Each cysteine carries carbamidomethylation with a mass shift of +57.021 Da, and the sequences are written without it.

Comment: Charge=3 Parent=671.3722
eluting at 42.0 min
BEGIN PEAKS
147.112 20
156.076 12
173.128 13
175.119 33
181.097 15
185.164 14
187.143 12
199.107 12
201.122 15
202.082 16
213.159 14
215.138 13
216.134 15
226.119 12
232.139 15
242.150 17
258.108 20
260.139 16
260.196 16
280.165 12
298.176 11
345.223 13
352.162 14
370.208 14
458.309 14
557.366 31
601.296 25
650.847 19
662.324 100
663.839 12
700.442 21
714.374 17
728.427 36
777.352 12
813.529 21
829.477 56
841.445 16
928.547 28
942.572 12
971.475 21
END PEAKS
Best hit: [+43.0058]-SKVDQIQEIVTGNPTVIK
Posterior probability: 0.99
Molecular formula: C87H150N24O30
Precursor mass error: -0.1 ppm
Intensity explained: 36%
Bond coverage: 9 of 17
Species: Homo sapiens
Neutral mass: 2011.095 Da
Order taken from the database: S1-Q5, Q7-E8, G12-N13, P14-V16
Fragment annotation: 147.112 -> y1, 260.196 -> y2, 280.165 -> PTV-H2O internal, 298.176 -> PTV internal, 370.208 -> QIQ internal, 557.366 -> y5, 601.296 -> b5, 714.374 -> b6, 728.427 -> y7, 829.477 -> y8, 928.547 -> y9, 971.475 -> b8

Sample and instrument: The sample under study is from Homo sapiens. Recorded for this sample: material: lung tissue; clinical group: adjacent non-tumor lung; method: label-free LC-MS/MS, Q Exactive, basic reversed-phase fractionation; fraction: bRPLC fraction 12. Digestion protease: trypsin. Precursors were fragmented using HCD.